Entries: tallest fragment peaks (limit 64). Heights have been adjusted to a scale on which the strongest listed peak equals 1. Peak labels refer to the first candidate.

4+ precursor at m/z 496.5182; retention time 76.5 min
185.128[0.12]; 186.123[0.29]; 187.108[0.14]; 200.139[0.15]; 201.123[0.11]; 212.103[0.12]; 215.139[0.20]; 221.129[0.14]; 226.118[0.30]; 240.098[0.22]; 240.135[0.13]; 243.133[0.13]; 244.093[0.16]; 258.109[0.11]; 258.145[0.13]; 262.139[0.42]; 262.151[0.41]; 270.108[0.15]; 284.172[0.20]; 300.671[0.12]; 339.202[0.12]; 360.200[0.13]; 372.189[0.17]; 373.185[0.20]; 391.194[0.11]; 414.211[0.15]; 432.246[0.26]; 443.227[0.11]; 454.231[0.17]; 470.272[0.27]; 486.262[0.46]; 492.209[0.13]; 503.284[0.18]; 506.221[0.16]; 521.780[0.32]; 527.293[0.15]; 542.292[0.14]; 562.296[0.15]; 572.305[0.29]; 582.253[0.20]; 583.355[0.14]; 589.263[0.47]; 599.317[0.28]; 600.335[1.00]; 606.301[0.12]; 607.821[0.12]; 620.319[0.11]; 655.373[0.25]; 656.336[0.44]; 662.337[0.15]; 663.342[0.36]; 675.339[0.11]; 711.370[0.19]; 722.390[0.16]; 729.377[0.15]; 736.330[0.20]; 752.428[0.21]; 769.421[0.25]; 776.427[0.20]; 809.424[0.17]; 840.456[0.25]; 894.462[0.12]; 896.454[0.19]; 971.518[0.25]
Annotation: y6 = 600.335; y10^2 = 486.262; b8 = 656.336; y2 = 262.139; y11^2 = 521.780; internal PAG = 226.118; internal GK = 186.123; y12^2 = 572.305; y4 = 432.246; y10 = 971.518; b9 = 769.421; b10 = 840.456; internal LE-CO = 215.139; y16-H2O^2 = 776.427; y7-H2O = 711.370; y5 = 503.284; internal GGKE = 372.189; internal PAGID = 454.231; y7 = 729.377; b6 = 414.211; b7 = 527.293; internal KE-H2O = 240.135; internal LE = 243.133; internal KE = 258.145; y13^2 = 607.821; internal LA = 185.128; internal PAGI = 339.202; y6^2 = 300.671
Rank 1: GGGGGKLELATAGGKEPAGIDK
How sure: 99%
Elemental formula: C84H143N25O30 | Calculated monoisotopic mass: 1982.0433 Da | Precursor error: +0.2 ppm | Organism: Chlorobaculum tepidum

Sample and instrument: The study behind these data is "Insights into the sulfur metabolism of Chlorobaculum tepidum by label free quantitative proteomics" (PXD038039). Source species: Chlorobaculum tepidum TLS. Sample conditions: material: whole cell lysate; time: 20 hours post incubation. Protease for the digest: trypsin. Precursors were fragmented using HCD.